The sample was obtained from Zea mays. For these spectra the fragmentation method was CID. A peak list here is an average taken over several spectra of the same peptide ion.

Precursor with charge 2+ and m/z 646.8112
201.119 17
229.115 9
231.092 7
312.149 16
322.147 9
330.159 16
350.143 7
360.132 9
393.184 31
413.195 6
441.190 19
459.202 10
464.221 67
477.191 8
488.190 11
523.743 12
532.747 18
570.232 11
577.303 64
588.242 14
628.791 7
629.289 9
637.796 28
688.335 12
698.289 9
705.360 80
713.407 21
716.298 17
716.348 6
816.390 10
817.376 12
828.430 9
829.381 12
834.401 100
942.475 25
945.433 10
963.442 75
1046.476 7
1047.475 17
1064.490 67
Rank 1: DLTEEQIASMR
Confidence in the match: high
Modified residues: none
Calculated mass: 1291.6078 Da
Explained intensity: 86%
Backbone bonds with an ion: 7 of 10
Explained peaks:
  201.119 a2
  229.115 b2
  231.092 int(TE)
  312.149 b3-H2O
  330.159 b3
  360.132 int(TEE)
  393.184 y3
  441.190 b4-H2O
  459.202 b4
  464.221 y4
  488.190 int(TEEQ)
  523.743 y9-H2O(2+)
  532.747 y9(2+)
  570.232 b5-H2O
  577.303 y5
  588.242 b5
  637.796 precursor-H2O(2+)
  688.335 y6-NH3
  698.289 b6-H2O
  705.360 y6
  716.298 b6
  816.390 y7-H2O
  817.376 y7-NH3
  829.381 b7
  834.401 y7
  945.433 y8-H2O
  963.442 y8
  1046.476 y9-H2O
  1064.490 y9